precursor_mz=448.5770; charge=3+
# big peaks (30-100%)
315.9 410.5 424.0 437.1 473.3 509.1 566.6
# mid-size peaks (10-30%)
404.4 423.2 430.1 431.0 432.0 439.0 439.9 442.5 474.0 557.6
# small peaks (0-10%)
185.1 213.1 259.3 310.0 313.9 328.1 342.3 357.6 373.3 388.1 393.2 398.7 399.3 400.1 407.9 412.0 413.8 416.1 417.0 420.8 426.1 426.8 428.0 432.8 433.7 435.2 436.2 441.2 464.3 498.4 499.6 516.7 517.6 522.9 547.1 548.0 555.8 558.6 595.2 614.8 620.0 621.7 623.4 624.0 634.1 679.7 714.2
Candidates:
* DPDAVTDILTKR [0.99]
Mods: none
Elemental formula: C57H98N16O21
Monoisotopic mass: 1342.7092 Da
Error: -0.1 ppm
Share of listed intensity explained: 49%
Bond coverage: 6 of 11
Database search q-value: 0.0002
Observed mass: 1342.709 Da
Peaks accounted for: 404.4 is y3; 424.0 is y7^2; 473.3 is y8^2; 509.1 is y9^2; 566.6 is y10^2; 410.5 is y11^3; 213.1 is b2; 328.1 is b3; 399.3 is b4; 498.4 is b5; 557.6 is y10-H2O^2; 185.1 is a2; 315.9 is y5^2 or y8^3; 400.1 is b4 isotope

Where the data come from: Species listed for the study: Bathymodiolus thermophilus and Bathymodiolus azoricus. Sample details: material: gill tissue. The digestion used trypsin. Expect fragment mass errors of up to 0.5 m/z.